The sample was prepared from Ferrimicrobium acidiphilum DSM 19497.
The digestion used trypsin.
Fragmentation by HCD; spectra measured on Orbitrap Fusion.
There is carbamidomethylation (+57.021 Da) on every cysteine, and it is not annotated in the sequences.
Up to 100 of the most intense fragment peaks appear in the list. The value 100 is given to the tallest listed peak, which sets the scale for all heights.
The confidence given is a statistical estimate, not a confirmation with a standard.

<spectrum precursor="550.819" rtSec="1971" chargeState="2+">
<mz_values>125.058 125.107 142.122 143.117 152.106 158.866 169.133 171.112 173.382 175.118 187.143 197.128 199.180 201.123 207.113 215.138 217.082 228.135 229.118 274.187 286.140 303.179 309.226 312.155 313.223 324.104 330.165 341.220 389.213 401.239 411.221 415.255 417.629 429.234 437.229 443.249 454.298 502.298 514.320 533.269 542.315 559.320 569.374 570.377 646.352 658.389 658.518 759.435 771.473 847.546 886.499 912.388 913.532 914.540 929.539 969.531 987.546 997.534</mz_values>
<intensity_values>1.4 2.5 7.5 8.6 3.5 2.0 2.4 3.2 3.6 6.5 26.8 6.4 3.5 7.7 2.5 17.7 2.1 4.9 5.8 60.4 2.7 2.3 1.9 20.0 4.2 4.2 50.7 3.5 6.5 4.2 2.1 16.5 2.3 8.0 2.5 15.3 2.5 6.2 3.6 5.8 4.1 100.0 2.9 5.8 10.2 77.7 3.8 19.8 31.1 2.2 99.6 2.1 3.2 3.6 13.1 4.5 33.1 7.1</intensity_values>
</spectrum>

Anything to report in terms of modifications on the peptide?
Modifications to report: none.

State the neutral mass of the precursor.
1099.623 Da, from (m/z − 1.00728) × 2.

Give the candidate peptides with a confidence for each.
1. LTDLVGLDVR: near certain

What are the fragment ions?
143.117 -> int GL-CO; 171.112 -> int GL; 175.118 -> y1; 187.143 -> a2; 197.128 -> b2-H2O; 201.123 -> int DL-CO; 215.138 -> b2; 217.082 -> int TD; 229.118 -> int DL; 274.187 -> y2; 286.140 -> int GLD; 312.155 -> b3-H2O; 330.165 -> b3; 389.213 -> y3; 415.255 -> a4; 429.234 -> int TDLV; 443.249 -> b4; 502.298 -> y4; 514.320 -> a5; 542.315 -> b5; 559.320 -> y5; 658.389 -> y6; 771.473 -> y7; 886.499 -> y8; 969.531 -> y9-H2O; 987.546 -> y9

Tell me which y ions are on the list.
y1, y2, y3, y4, y5, y6, y7, y8 and y9.